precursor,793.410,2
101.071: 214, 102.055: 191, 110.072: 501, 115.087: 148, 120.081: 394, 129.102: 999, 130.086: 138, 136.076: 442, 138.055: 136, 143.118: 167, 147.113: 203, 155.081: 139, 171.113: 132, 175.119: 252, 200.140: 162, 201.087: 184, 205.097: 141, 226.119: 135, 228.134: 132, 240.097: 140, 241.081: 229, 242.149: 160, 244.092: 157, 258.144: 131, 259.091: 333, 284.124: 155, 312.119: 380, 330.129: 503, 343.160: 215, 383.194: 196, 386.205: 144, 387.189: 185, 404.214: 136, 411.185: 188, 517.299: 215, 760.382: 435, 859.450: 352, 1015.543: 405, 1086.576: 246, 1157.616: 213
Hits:
* EEAVAAGVVGGEIQEK (prob. 0.99)
Modifications: none
Elemental formula: C67H112N18O26
Monoisotopic mass: 1584.7995 Da
Explained intensity: 70%
Bonds covered: 10 of 15
Protein match: Epiplakin (EPPK1, P58107)
Organism: Homo sapiens
Measured neutral mass: 1584.805 Da
Order taken from the database: G7-V8, G10-E12, Q14-E15
Interpreted peaks: y1-H2O 129.102; b3 330.129; y7 760.382; y10 1015.543; b3-H2O 312.119; y8 859.450; b2 259.091; y11 1086.576; b2-H2O 241.081; y4 517.299; internal-VGGE 343.160; imm(Q) 101.071; y12 1157.616; y1 147.113; a1 102.055; b4-H2O 411.185; y3-NH3 387.189; internal-EA 201.087; internal-AV-CO 143.118; internal-IQ 242.149; internal-GGE 244.092; y3-H2O 386.205; y1-NH3 130.086; y3 404.214; internal-AGV 228.134; internal-AV 171.113; y2-H2O 258.144

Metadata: Material from Homo sapiens was analysed. Experimental condition: material: peripheral blood mononuclear cells; treatment: inflammatory stimulation plus dexamethasone; extract: cytoplasmic proteins. How were the ions fragmented? By HCD.